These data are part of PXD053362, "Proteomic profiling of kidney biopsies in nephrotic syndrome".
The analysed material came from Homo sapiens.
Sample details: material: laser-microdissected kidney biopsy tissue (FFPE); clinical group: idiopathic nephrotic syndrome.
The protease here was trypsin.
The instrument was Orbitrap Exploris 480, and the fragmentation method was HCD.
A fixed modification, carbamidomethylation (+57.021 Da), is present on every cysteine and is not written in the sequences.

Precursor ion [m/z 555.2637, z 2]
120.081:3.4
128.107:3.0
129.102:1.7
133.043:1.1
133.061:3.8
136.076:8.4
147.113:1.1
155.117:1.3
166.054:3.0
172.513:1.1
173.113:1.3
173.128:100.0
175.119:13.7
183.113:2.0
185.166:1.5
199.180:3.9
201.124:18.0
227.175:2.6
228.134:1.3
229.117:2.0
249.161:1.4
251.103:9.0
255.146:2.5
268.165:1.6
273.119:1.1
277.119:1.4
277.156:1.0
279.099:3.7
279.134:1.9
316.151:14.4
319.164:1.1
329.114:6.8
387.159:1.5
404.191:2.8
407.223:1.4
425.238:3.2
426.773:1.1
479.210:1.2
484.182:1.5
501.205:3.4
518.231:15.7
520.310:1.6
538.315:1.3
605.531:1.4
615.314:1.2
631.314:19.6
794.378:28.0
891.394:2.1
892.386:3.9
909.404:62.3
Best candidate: SIDYLNNDR (99%)
PTMs: none | Molecular formula: C46H72N14O18 | Precursor error: -1.8 ppm | Intensity explained: 85% | Protein match: Low-density lipoprotein receptor-related protein 2 (LRP2, P98164) | Measured neutral mass: 1108.513 Da | Cleavage: one end was not made by the enzyme
Peaks accounted for:
a(2) 173.13
y(7) 909.40
y(6) 794.38
y(5) 631.31
b(2) 201.12
y(4) 518.23
b(3) 316.15
y(1) 175.12
y(4)-NH3^2 251.10
Imm-Y 136.08
y(7)-NH3 892.39
internal DY 279.10
y(4)-NH3 501.21
y(3) 404.19
y(7)-H2O 891.39
b(2)-H2O 183.11
internal ID 229.12
y(3)-NH3 387.16
internal YL-CO 249.16
internal LN 228.13
b(4) 479.21
y(2)-NH3 273.12
internal YL 277.16